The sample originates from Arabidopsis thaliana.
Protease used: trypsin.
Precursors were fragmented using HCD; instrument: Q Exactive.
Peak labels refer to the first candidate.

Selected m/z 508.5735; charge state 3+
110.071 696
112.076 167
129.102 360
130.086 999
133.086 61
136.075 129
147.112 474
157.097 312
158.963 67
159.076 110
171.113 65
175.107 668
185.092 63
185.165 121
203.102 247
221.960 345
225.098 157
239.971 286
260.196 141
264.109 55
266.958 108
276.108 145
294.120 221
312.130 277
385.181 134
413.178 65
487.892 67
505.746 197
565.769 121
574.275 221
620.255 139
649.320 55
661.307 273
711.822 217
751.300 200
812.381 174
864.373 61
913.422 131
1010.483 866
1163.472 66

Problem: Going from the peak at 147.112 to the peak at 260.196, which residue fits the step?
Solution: The gap equals 113.084 and corresponds to leucine or isoleucine (L/I), which has a residue mass of 113.084.

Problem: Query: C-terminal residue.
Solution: K (lysine).

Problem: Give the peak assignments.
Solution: 110.071 = imm(H); 129.102 = y1-H2O; 130.086 = y1-NH3; 136.075 = imm(Y); 147.112 = y1; 175.107 = a2; 185.092 = b2-H2O; 203.102 = b2; 225.098 = int SH; 260.196 = y2; 294.120 = int SSH-H2O; 312.130 = int SSH; 413.178 = int TSSH; 505.746 = y8++; 574.275 = y9++; 620.255 = int PTYEE; 649.320 = y5; 661.307 = y11++; 751.300 = int PTYEEM; 812.381 = y6; 1010.483 = y8

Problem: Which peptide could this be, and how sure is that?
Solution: TTSSHPTYEEMIK [99%]

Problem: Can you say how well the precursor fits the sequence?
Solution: By calculation the m/z is 508.5731, which means an error of +0.9 ppm.

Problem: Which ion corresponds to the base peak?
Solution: m/z 130.086 is identified as y1-NH3, representing the last residue (K), charge 1+ after loss of ammonia.